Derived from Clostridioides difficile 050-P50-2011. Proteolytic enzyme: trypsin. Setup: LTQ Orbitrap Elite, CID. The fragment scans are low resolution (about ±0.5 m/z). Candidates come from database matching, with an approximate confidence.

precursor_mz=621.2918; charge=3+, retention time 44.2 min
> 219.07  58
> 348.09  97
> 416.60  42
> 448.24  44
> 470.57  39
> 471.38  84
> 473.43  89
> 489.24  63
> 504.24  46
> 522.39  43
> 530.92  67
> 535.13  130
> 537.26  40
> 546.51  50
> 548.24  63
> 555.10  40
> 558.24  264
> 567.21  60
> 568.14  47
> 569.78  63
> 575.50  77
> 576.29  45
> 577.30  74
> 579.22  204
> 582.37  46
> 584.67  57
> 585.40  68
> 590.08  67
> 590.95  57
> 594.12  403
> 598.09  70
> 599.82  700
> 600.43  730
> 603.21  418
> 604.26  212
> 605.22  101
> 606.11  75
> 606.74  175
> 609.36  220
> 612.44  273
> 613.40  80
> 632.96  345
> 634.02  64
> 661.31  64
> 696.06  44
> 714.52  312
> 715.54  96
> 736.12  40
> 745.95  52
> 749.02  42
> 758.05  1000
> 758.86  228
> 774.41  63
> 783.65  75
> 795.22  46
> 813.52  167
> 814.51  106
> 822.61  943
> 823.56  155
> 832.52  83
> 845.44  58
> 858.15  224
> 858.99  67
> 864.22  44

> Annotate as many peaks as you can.
- 832.52: y8
- 473.43: y9 2+ +I
- 530.92: y10 2+ +D
- 632.96: y12 2+ +GF
- 714.52: y13 2+ +Y
- 822.61: y15 2+ +ES
- 858.15: y16 2+ +A
- 219.07: b2 +M(ox)A
- 598.09: b5 +ESY
- 813.52: y15-H2O 2+
- 348.09: y3 or b3
- 758.05: y14 2+ or b14 2+

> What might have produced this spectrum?
M(ox)AESYGFDISKPATNSK
Certainty: almost certain, 99%

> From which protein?
Formate acetyltransferase (plfB, A0AAX3H071), residues 225 to 241; the same sequence is also encoded elsewhere (other genes: 2).